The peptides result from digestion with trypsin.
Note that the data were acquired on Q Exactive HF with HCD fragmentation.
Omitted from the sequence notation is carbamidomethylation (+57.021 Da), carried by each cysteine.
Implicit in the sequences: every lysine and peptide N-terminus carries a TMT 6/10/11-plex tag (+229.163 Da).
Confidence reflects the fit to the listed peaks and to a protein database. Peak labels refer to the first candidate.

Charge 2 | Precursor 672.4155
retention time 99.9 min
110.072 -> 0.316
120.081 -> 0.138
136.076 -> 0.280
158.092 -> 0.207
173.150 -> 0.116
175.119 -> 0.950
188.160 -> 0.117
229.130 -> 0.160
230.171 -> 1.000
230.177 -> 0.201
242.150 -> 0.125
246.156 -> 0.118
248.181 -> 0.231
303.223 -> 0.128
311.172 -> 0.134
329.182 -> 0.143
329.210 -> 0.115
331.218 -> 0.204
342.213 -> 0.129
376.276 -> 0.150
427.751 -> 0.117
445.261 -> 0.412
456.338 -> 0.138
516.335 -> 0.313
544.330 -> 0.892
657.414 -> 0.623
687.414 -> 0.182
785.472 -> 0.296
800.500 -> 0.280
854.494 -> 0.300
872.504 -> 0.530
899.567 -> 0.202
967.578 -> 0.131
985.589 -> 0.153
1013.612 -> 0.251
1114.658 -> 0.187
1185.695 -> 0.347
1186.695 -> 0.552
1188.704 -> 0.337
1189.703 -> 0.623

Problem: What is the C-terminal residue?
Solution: Arginine, R.

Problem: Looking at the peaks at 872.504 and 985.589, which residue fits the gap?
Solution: It works out to 113.085, which fits leucine or isoleucine (L/I) (residue mass 113.084).

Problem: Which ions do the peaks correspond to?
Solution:
230.171	whole tag
175.119	y1
544.330	b3
657.414	b4
872.504	b6
445.261	b2
516.335	a3
854.494	b6-H2O
785.472	b5
800.500	y7
1013.612	y9
158.092	y1-NH3
331.218	b1
899.567	y8
687.414	y6
229.130	y2-NH3
985.589	b7
329.182	int(IQS)
311.172	int(IQS-H2O)
967.578	b7-H2O
342.213	y3-NH3
303.223	a1
242.150	int(IQ)
246.156	y2

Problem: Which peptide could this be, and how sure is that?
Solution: TNVIQSLLAR (firm, 99%)

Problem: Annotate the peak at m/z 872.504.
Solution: That's b6 at m/z 872.504, in other words the first 6 residues (TNVIQS), charge 1+.